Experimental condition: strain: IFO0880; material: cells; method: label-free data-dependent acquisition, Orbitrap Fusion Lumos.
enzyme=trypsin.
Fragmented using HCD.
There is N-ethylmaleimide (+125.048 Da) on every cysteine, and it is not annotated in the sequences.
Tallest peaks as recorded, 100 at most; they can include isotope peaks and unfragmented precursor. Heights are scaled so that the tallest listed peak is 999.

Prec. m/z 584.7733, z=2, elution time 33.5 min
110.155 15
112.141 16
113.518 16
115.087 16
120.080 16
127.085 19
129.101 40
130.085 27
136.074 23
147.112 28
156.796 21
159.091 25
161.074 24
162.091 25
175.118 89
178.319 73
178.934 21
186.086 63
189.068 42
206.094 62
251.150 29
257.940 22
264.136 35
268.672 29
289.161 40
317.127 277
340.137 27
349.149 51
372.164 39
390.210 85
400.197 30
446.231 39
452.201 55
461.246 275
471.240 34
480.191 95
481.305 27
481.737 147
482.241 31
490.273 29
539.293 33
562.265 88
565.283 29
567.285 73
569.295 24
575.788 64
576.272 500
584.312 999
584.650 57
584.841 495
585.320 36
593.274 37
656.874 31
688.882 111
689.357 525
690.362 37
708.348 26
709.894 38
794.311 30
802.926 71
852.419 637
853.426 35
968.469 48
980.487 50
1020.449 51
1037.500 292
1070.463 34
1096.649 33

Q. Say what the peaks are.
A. 136.074 (Y immonium), 161.074 (a2), 175.118 (y1), 186.086 (internal GQ), 189.068 (b2), 289.161 (y2), 317.127 (b3), 349.149 (internal GQY), 390.210 (y3), 461.246 (y4), 480.191 (b4), 481.737 (y8-18^2), 482.241 (y8-18^2 13C), 565.283 (a5), 576.272 (y5), 593.274 (b5), 689.357 (y6), 690.362 (y6 13C), 852.419 (y7), 853.426 (y7 13C), 980.487 (y8), 1037.500 (y9)

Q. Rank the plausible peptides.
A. {"MGQYLDATNR": 0.99}

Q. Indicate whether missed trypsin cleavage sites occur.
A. Missed cleavages: none.

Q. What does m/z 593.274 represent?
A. At m/z 593.274: b5, corresponding to the first 5 residues (MGQYL), charge 1+.

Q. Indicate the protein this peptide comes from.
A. Aconitate hydratase, mitochondrial (RHTO0S_03e11430g, A0A061AM03, Rhodotorula toruloides), residues 305 to 314; it is shared, with other genes numbering 3.